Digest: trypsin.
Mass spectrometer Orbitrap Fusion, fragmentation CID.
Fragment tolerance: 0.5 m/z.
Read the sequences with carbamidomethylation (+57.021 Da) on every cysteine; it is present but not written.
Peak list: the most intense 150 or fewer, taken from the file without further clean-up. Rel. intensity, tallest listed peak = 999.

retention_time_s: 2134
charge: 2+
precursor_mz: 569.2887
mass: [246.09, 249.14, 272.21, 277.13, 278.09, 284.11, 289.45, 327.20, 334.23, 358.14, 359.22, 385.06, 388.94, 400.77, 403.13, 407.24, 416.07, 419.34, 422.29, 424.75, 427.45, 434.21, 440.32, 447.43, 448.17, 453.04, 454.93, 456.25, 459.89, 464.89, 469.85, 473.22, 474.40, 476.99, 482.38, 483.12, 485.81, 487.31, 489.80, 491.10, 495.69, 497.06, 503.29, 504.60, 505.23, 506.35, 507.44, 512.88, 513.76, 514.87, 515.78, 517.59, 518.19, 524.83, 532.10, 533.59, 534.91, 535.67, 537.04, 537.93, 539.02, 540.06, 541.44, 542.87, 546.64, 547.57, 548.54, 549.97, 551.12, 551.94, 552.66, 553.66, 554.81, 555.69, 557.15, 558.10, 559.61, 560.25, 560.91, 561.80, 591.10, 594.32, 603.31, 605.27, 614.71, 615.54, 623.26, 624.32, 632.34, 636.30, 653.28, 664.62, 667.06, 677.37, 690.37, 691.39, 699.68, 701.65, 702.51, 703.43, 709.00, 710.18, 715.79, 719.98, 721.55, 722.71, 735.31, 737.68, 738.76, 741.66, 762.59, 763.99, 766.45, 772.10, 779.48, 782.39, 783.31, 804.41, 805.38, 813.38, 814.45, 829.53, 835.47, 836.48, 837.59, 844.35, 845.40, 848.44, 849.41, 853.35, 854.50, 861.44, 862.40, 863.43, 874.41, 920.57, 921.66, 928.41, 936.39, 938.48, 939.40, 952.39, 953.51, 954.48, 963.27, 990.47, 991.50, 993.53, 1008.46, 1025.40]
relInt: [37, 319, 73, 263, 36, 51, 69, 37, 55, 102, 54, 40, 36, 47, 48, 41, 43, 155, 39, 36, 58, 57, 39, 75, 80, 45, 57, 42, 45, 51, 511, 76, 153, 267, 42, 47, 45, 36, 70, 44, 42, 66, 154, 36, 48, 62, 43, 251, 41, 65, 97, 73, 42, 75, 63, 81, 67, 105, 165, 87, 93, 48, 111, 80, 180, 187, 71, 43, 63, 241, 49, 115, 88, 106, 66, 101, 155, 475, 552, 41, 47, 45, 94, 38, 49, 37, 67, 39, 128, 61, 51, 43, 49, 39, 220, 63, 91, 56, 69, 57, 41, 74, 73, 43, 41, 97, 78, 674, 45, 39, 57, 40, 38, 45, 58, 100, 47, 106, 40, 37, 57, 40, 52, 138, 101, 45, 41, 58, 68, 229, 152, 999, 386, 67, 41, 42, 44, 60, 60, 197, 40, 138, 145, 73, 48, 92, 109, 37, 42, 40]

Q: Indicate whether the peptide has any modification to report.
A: No, there is none to report.

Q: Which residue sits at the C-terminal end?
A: Residue: arginine (R).

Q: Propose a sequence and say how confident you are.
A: LYGNSEDLAR, confident, 99%

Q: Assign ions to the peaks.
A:
861.44,y8+
560.25,precursor-H2O++
862.40,y8+ isotope
249.14,a2+
277.13,b2+
512.88,y9++
690.37,y6+
474.40,y4+
804.41,y7+
603.31,y5+
448.17,b4+
691.39,y6+ isotope
334.23,b3+
874.41,b8-H2O+
805.38,y7+ isotope
246.09,y2+

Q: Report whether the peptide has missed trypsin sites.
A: No missed cleavages.

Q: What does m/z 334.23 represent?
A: The peak at m/z 334.23 is the ion b3+, which here means the first 3 residues (LYG), charge 1+.

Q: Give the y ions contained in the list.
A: y2, y4, y5, y6, y7, y8 and y9.